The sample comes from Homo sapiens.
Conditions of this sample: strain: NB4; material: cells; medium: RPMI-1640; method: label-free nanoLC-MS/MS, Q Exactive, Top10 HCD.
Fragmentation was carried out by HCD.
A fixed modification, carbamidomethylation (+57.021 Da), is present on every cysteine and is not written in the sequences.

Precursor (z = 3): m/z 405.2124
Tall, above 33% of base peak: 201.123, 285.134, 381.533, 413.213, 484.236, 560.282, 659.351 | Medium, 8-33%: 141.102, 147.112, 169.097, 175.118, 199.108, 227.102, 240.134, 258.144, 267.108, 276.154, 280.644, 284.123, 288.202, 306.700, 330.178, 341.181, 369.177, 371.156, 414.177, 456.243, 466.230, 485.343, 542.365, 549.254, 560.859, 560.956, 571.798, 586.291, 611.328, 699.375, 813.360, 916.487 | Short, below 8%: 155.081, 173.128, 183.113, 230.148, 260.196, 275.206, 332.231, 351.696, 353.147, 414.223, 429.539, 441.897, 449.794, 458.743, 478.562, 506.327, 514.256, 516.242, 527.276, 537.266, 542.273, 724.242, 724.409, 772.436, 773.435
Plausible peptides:
1. APEGSLVFHEK: almost certain, 99%
Formula: C55H84N14O17
Monoisotopic mass: 1212.6139 Da
Bonds covered: 9 of 10
Protein match: Phosphatidylinositol transfer protein beta isoform (PITPNB, P48739)
Organism: Homo sapiens
Order taken from the database: G4-S5
Peak identities:
m/z 147.112: y1
m/z 276.154: y2
m/z 413.213: y3
m/z 560.282: y4
m/z 280.644: y4²⁺
m/z 659.351: y5
m/z 330.178: y5²⁺
m/z 772.436: y6
m/z 916.487: y8
m/z 458.743: y8²⁺
m/z 571.798: y10²⁺
m/z 381.533: y10³⁺
m/z 169.097: b2
m/z 258.144: y2-H2O
m/z 542.273: y4-H2O
m/z 514.256: y9-H2O²⁺
m/z 537.266: b6-H2O
m/z 141.102: a2
m/z 284.123: PEG internal
m/z 371.156: PEGS internal
m/z 414.177: FHE internal
m/z 484.236: PEGSL internal